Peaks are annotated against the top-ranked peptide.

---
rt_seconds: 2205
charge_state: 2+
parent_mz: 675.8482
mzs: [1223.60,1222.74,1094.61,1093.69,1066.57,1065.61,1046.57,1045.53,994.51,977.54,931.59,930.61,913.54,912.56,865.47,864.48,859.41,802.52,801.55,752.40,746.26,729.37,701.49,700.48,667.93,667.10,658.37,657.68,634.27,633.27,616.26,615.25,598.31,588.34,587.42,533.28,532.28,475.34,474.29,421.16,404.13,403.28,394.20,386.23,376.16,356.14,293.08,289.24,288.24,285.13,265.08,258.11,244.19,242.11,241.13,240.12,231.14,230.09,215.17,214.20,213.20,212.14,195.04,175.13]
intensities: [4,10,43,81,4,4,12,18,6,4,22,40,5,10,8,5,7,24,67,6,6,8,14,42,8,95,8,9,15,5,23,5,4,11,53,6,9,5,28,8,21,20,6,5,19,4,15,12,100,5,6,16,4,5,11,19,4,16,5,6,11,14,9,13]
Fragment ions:
175.13: y1
288.24: y2
403.28: y3
474.29: y4
587.42: y5
700.48: y6
801.55: y7
930.61: y8
1093.69: y9
1222.74: y10
258.11: b2
421.16: b3
386.23: y3-NH3
912.56: y8-H2O
240.12: b2-H2O
404.13: b3-NH3
532.28: b4-H2O
633.27: b5-H2O
634.27: b5-NH3
746.26: b6-H2O
859.41: b7-H2O
1045.53: b9-H2O
230.09: a2
667.10: precursor-H2O++
475.34: y4 M+1
588.34: y5 M+1
701.49: y6 M+1
802.52: y7 M+1
931.59: y8 M+1
1046.57: b9-H2O M+1
1094.61: y9 M+1
1223.60: y10 M+1
Sequence: QEYETLLADIR (99%)
Theoretical neutral mass: 1349.6827 Da | Explained intensity: 77% | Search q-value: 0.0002 | Order not shown by the fragments: none

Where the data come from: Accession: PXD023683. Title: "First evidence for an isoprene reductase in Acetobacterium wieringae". Experimental condition: organism: enrichment culture (Acetobacterium wieringae and Comamonas sp.); material: cells; medium: H2/bicarbonate minimal medium; treatment: no isoprene; time: 10 days. Digest: trypsin. The instrument was Orbitrap Fusion Lumos, and the fragmentation method was HCD. Fragments were measured at unit resolution, so match them within 0.5 m/z.